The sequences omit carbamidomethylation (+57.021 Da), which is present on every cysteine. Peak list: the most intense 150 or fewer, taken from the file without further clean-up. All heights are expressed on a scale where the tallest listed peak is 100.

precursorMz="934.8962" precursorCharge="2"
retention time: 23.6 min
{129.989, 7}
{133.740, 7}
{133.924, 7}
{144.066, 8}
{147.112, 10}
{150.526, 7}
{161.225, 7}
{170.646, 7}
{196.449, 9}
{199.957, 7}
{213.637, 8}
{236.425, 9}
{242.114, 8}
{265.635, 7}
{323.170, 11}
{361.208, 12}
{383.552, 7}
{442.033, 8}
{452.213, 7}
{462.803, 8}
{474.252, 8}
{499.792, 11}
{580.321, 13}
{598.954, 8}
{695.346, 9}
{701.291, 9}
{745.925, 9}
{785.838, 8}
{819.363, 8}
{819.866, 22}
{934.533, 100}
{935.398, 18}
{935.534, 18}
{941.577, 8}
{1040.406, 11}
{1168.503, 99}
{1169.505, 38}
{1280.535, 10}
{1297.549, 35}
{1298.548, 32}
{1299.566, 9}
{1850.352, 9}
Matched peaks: y1 at 147.112; internal GPS at 242.114; y4 at 580.321; y5 at 695.346; b7 at 701.291; y14++ at 819.363; y9 at 1168.503; y9 iso1 at 1169.505; y10 at 1297.549; y10 iso1 at 1298.548
Shortlist:
1) ACGPSVEPTCDDRYNK | 90%
PTMs: only the fixed ones; Error: -2.7 ppm; Intensity explained: 40%; Backbone bonds with an ion: 6 of 15; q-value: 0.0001; Order not shown by the fragments: A1-C2, G3-V6, P8-D11, R13-N15

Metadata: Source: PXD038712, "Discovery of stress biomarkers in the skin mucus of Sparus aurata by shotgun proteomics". The sample analysed here came from Sparus aurata. Conditions of this sample: material: skin mucus; treatment: hypoxia. Digestion: trypsin. The instrument in this experiment was Q Exactive.